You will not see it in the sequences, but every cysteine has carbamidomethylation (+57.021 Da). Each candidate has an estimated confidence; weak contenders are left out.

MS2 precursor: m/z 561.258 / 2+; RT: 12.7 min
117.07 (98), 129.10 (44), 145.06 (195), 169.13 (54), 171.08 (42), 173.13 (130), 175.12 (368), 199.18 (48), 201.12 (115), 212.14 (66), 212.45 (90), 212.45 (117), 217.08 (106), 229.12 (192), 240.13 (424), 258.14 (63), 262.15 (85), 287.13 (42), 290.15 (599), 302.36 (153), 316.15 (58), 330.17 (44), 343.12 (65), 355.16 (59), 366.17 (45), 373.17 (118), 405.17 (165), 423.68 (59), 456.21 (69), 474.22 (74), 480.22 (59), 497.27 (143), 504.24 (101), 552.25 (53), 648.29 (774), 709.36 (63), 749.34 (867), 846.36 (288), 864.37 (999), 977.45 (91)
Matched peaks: 117.07 is a_2, 145.06 is b_2, 173.13 is int(SL-CO), 175.12 is y_1, 201.12 is int(SL), 217.08 is int(DT), 229.12 is int(LD), 240.13 is b_3-H2O, 258.14 is b_3, 290.15 is y_2, 316.15 is int(SLD), 330.17 is int(LDT), 355.16 is b_4-H2O, 366.17 is y_7-H2O²⁺, 373.17 is b_4, 405.17 is y_3, 423.68 is y_8-H2O²⁺, 456.21 is b_5-H2O, 474.22 is b_5, 480.22 is y_9-H2O²⁺, 504.24 is y_4, 552.25 is parent-H2O²⁺, 648.29 is y_6, 749.34 is y_7, 846.36 is y_8-H2O, 864.37 is y_8, 977.45 is y_9
Potential peptides:
1. GSLDTSGVN[+0.9840]DR: 0.99
Calculated monoisotopic mass: 1120.4996 Da | Share of listed intensity explained: 86% | Cleavages seen: 8 of 10 | Neutral mass: 1120.501 Da

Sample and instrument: Sample from Legionella pneumophila. Enzyme used for proteolysis: trypsin. The measurements used Q Exactive as the mass spectrometer and HCD for fragmentation.